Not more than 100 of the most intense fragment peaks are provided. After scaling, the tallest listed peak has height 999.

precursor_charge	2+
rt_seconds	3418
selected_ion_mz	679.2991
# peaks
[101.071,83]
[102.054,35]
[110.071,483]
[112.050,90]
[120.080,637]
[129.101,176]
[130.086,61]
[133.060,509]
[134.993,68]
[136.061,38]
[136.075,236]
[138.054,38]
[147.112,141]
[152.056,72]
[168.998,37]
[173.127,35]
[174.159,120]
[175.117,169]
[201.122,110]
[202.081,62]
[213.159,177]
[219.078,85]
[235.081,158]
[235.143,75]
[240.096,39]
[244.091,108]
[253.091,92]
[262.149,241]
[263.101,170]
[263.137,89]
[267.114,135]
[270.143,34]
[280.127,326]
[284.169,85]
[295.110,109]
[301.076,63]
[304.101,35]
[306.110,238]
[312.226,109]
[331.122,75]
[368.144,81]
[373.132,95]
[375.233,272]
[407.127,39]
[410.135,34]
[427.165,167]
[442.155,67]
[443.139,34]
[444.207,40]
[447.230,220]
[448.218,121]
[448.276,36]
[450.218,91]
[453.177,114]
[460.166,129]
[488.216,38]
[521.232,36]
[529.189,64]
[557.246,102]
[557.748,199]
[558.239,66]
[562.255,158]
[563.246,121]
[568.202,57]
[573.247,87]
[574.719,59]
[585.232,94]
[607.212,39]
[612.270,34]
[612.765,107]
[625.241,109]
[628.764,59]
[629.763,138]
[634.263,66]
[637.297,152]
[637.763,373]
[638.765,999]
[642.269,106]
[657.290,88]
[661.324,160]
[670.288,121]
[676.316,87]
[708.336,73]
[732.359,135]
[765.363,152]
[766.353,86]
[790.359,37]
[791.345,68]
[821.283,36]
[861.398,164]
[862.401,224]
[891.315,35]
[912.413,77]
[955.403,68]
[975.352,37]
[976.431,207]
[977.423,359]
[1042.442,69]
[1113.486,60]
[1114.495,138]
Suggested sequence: ISNEESISAM[Oxidation]FN [high, 99%]
Elemental formula: C56H88N14O23S
Calculated monoisotopic mass: 1356.5867 Da
Precursor mass error: -2.3 ppm
Matched intensity: 20%
Bond coverage: 7 of 11
Source protein: Ribose-phosphate pyrophosphokinase (prs, Q9KQ22)
Protein's organism: Vibrio cholerae
Precursor neutral mass: 1356.584 Da
Explained peaks: 102.054 immonium E | 120.080 immonium F | 133.060 y1 | 173.127 a2 | 201.122 b2 | 263.101 y2-NH3 | 280.127 y2 | 410.135 y3-NH3 | 427.165 y3 | 444.207 b4 | 521.232 y5-CH4SO | 568.202 y5-NH3 | 573.247 b5 | 585.232 y5 | 642.269 b6-H2O | 670.288 precursor-H2O²⁺

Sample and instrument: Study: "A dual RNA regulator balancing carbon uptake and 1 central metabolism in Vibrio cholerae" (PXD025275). Taxonomy: Vibrio cholerae O1 biovar El Tor str. N16961. The sample: material: cell lysate immunoprecipitate; genotype: wild type with SPA-tagged vcdP over-expression plasmid; treatment: anti-FLAG pull-down; medium: LB; time: mid-log phase. Protease for the digest: trypsin. Tandem mass spectra were obtained on Q Exactive Plus by means of HCD fragmentation.